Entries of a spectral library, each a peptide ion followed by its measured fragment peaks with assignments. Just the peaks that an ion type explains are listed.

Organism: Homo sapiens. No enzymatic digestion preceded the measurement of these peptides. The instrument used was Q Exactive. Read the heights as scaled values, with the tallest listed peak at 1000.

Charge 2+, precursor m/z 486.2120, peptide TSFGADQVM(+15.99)
120.078/666 <F immonium>
161.092/206 <a2>
166.053/1000 <y1>
171.076/33 <b2-H2O>
189.087/174 <b2>
201.124/89 <y2-CH4SO>
244.092/203 <int. GAD>
265.122/326 <y2>
276.135/44 <int. FGA>
315.131/39 <int. ADQ>
318.146/91 <b3-H2O>
343.162/48 <int. DQV>
363.171/33 <int. SFGA>
372.151/125 <int. GADQ>
375.167/57 <b4-H2O>
376.160/38 <y3-NH3>
391.160/185 <int. FGAD>
393.179/62 <b4>
446.206/63 <b5-H2O>
561.233/57 <b6-H2O>
572.268/68 <y6-CH4SO>
579.244/88 <b6>
689.293/63 <b7-H2O>
707.302/51 <b7>
783.340/35 <y7>
ID confidence: 99%

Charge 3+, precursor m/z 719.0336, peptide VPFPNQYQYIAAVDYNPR
120.079/190 <F immonium>
136.075/532 <Y immonium>
245.130/47 <int. PF>
255.144/57 <y2-NH3>
272.173/68 <y2>
357.178/45 <int. AAVD>
386.213/79 <y3>
549.277/301 <y4>
584.278/77 <int. PFPNQ>
664.305/513 <y5>
683.351/192 <b6>
763.379/409 <y6>
834.415/429 <y7>
846.412/279 <b7>
905.446/1000 <y8>
974.471/663 <b8>
1137.536/786 <b9>
ID confidence: 99%

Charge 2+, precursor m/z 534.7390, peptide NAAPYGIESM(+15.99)
136.076/173 <Y immonium>
141.102/47 <int. AP-CO>
143.118/53 <int. GI-CO>
158.093/398 <a2>
166.053/913 <y1>
169.061/131 <b2-NH3>
169.097/46 <int. AP>
171.113/73 <int. GI>
186.087/871 <b2>
189.087/255 <y2-CH4SO>
233.128/262 <int. PY-CO>
235.074/145 <y2-H2O>
239.116/69 <b3-H2O>
240.097/291 <b3-NH3>
253.085/1000 <y2>
257.124/548 <b3>
261.123/242 <int. PY>
300.156/42 <int. GIE>
318.145/726 <int. PYG>
364.117/585 <y3-H2O>
382.126/103 <y3>
387.186/49 <int. GIES>
389.184/61 <int. APYG>
431.229/428 <int. PYGI>
463.219/40 <int. YGIE>
552.234/77 <y5>
557.237/74 <b6-NH3>
560.273/443 <int. PYGIE>
574.262/81 <b6>
647.301/136 <int. PYGIES>
651.300/94 <y6-CH4SO>
669.335/49 <b7-H2O>
670.324/42 <b7-NH3>
687.344/70 <b7>
748.349/240 <y7-CH4SO>
794.337/159 <y7-H2O>
799.363/51 <b8-NH3>
812.347/592 <y7>
819.391/51 <y8-CH4SO>
883.390/86 <y8>
ID confidence: 99%

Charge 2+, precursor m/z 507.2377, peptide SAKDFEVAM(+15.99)
131.082/81 <a2>
159.076/30 <b2>
166.053/1000 <y1>
173.092/289 <y2-CH4SO>
200.139/14 <int. AK>
219.080/20 <y2-H2O>
229.119/13 <int. EV>
235.106/26 <int. DF-CO>
237.090/655 <y2>
244.129/43 <int. KD>
263.103/44 <int. DF>
269.162/16 <b3-H2O>
272.160/18 <y3-CH4SO>
277.118/37 <int. FE>
287.172/34 <b3>
315.166/39 <int. AKD>
336.159/47 <y3>
339.657/16 <b6^2+>
376.187/24 <int. FEV>
384.187/52 <b4-H2O>
391.197/24 <int. KDF>
392.145/162 <int. DFE>
402.198/164 <b4>
462.231/15 <int. AKDF>
491.214/91 <int. DFEV>
520.240/55 <int. KDFE>
548.269/14 <y5-CH4SO>
549.267/103 <b5>
650.314/21 <a6>
660.299/79 <b6-H2O>
663.299/32 <y6-CH4SO>
678.308/363 <b6>
759.362/71 <b7-H2O>
777.377/365 <b7>
791.396/48 <y7-CH4SO>
820.420/46 <a8>
830.397/52 <b8-H2O>
848.412/172 <b8>
855.390/91 <y7>
ID confidence: 99%